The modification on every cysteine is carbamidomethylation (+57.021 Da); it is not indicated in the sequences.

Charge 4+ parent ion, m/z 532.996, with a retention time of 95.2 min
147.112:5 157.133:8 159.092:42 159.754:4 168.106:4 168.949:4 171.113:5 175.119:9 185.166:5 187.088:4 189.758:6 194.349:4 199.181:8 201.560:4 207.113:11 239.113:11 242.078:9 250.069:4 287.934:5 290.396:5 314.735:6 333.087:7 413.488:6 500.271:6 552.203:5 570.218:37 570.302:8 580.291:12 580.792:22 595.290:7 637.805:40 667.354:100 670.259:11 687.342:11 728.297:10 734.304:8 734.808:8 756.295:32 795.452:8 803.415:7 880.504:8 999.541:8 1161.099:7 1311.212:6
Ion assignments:
175.119: y1
570.302: y4
667.354: y5
795.452: y6
999.541: y8
500.271: y8(2+)
580.291: y9(2+)
637.805: y10(2+)
687.342: y11(2+)
239.113: b2
570.218: b5
756.295: b6
552.203: b5-18
728.297: a6
333.087: int(DCG)
159.092: imm W
Assignment: HTSEDWVDCGFKPTFFR
ID confidence: 0.99
PTMs: only the fixed ones | Molecular formula: C97H133N25O28S | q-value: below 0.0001 | Source protein: Glycerol-3-phosphate acyltransferase 1, mitochondrial (Gpam, Q61586) | Position in protein: 29-45 | Taxon: Mus musculus | Measured neutral mass: 2127.955 Da | Residues the ladder does not order: H1-T2, S3-D5, G10-F11, T14-F16

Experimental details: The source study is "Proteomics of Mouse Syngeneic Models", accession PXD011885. The sample under study is from Mus musculus. Lysis in 100 mM sodium carbonate; 20,000 g pellet as membrane fraction solubilised in RIPA; FASP digestion with trypsin/LysC; nano-LC C18 EASY-Spray column on Q Exactive, label-free (LFQ). The sample: strain: 4T1; tumor type: breast cancer; extract: membrane-enriched fraction. For digestion, trypsin was used. Acquisition: HCD on Q Exactive.